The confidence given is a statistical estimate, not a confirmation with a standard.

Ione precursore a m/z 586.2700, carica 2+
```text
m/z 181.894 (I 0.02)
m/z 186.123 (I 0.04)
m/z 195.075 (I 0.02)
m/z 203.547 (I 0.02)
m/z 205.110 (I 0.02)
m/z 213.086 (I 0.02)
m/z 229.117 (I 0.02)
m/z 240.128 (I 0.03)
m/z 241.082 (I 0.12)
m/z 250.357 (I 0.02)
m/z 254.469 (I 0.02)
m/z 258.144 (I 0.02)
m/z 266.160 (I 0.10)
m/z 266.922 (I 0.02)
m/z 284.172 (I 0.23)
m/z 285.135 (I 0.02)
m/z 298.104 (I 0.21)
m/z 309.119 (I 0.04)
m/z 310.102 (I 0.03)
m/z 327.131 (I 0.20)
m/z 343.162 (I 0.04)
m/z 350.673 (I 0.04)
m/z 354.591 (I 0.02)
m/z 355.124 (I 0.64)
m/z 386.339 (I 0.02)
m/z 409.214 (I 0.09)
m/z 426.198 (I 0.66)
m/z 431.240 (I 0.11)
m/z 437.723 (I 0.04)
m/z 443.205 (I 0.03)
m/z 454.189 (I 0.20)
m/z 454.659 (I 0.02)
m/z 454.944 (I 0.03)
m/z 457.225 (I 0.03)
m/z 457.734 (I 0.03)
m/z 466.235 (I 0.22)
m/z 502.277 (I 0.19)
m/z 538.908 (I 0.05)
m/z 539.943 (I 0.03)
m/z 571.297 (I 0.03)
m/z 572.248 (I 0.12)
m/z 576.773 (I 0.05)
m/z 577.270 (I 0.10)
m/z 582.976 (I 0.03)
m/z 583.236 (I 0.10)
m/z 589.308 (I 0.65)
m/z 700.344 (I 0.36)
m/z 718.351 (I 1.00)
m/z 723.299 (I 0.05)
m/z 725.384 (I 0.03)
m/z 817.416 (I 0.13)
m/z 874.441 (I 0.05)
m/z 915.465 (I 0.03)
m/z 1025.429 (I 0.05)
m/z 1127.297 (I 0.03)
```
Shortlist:
1. [-17.0265]-QEGGVESAFHK [almost certain]
Monoisotopic mass: 1170.5306 Da | From protein: Macrophage-capping protein (CAPG, P40121) | Residues: 117-127 | Organism: Homo sapiens | Residues whose order the peaks leave open: Q1-E2
Labelled peaks: a2 (213.086), int(VE) (229.117), b2 (241.082), y2-18 (266.160), y2 (284.172), int(FH) (285.135), b3 (298.104), a4 (327.131), int(EGGV) (343.162), y6-18(2+) (350.673), b4 (355.124), y7(2+) (409.214), a5 (426.198), y3 (431.240), y8(2+) (437.723), int(SAFH) (443.205), b5 (454.189), y9-18(2+) (457.225), y9(2+) (466.235), y4 (502.277), y5-18 (571.297), p-18(2+) (577.270), b6 (583.236), y5 (589.308), y6-18 (700.344), y6 (718.351), b8-18 (723.299), y7 (817.416), y8 (874.441), b10 (1025.429)

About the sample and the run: Organism(s): Homo sapiens. Sample conditions: material: exosomes (extracellular vesicles) from AML blasts; clinical group: acute myeloid leukemia; method: LC-MS/MS, Q Exactive. Fragmentation was carried out by HCD.